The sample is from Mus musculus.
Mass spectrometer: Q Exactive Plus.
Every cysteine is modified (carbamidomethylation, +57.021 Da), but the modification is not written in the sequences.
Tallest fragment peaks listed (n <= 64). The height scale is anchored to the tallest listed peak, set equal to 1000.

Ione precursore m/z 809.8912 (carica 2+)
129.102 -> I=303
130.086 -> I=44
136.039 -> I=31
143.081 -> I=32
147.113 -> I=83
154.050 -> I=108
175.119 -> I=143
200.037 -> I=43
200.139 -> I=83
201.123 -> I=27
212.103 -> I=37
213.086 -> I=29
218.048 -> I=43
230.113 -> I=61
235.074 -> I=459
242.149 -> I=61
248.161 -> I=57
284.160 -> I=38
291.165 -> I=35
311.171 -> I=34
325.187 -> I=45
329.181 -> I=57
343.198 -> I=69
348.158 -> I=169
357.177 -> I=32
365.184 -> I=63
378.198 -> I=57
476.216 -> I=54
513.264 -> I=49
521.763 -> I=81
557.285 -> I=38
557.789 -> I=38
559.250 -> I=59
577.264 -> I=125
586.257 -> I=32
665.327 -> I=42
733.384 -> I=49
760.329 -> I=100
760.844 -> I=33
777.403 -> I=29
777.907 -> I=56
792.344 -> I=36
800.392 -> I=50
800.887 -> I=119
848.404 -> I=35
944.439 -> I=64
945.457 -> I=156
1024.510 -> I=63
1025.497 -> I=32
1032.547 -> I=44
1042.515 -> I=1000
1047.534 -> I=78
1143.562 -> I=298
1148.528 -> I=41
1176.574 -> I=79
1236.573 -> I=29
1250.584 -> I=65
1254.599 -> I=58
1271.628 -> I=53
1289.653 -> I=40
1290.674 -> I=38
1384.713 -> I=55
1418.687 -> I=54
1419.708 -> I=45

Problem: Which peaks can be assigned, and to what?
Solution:
  147.113 y1
  291.165 y3
  378.198 y4
  733.384 y7
  848.404 y8
  945.457 y9
  1042.515 y10
  521.763 y10^2+
  1143.562 y11
  1271.628 y12
  1384.713 y13
  235.074 b2
  348.158 b3
  476.216 b4
  577.264 b5
  129.102 y1-18
  130.086 y1-17
  1024.510 y10-18
  1025.497 y10-17
  1254.599 y12-17
  284.160 b3-64
  513.264 b5-64
  559.250 b5-18
  800.887 p-18^2+
  201.123 internal-LS
  212.103 internal-QT-18
  213.086 internal-PD
  230.113 internal-QT
  242.149 internal-LQ
  325.187 internal-LQT-18
  343.198 internal-LQT
  665.327 internal-PPDQNL

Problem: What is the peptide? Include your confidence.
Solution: SM[Oxidation]LQTPPDQNLSGSK, high

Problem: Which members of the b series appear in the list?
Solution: b2, b3, b4 and b5.